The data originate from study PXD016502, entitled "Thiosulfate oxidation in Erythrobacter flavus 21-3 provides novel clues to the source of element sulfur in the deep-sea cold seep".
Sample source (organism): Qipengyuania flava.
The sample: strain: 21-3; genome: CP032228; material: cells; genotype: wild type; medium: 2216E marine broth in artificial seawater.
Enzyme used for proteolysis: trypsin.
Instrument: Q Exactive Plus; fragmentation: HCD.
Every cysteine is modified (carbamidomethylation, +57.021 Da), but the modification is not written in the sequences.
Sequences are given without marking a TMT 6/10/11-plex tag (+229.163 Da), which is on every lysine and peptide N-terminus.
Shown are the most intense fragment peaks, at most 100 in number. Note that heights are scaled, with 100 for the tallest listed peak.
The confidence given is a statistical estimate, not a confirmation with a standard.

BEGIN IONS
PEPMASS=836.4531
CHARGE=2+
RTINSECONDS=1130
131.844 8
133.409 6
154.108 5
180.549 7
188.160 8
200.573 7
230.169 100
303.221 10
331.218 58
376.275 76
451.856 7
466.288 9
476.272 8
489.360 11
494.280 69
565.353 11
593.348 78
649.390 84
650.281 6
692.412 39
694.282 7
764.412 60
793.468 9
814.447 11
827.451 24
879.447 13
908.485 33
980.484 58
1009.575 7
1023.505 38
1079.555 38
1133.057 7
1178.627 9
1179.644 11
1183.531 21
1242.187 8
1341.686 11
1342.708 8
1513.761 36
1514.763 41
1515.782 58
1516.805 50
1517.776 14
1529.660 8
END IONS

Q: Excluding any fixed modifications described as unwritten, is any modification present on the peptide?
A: No reportable modification.

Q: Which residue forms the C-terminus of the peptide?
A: Lysine, symbol K.

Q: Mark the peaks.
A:
mz,ion
230.169,cleaved tag
303.221,a1
331.218,b1
376.275,y1
466.288,a2
476.272,b2-H2O
489.360,y2
494.280,b2
565.353,a3
593.348,b3
649.390,y3
692.412,b4
764.412,y4
793.468,b5
827.451,p-H2O(2+)
879.447,y5
908.485,b6
980.484,y6
1023.505,b7
1079.555,y7
1178.627,y8
1183.531,b8
1341.686,y9

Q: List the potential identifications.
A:
#1 TYVVTDDCIK [0.99]